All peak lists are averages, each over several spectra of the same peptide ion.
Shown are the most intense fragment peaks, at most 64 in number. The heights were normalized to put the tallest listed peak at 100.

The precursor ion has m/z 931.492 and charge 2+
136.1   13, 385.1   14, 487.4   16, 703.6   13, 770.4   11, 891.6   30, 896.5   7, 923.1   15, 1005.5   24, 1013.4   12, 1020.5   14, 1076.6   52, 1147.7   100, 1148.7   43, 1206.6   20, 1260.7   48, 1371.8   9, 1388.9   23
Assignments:
y4	487.4
y7 +YLQ	891.6
y8 +N	1005.5
y9 +A	1076.6
y10 +A	1147.7
y11 +I	1260.7
y12 +Q	1388.9
y12-NH3	1371.8
b4-H2O	385.1
Imm-Y	136.1
y10 M+1	1148.7
Top hit: NSNSAQIAANYLQQIVK (probable)
Calculated monoisotopic mass: 1860.9694 Da
Intensity explained: 80%
Source protein: Probable multidrug ABC transporter permease YbhR (ybhR, P0AFP9)
Residues: 125-141
Residues the ladder does not order: N1-A5, Y11-Q13, Q14-K17

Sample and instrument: The material is from Escherichia coli. Fragmentation mode: HCD. Low-resolution MS/MS; allow 0.5 m/z on fragment masses.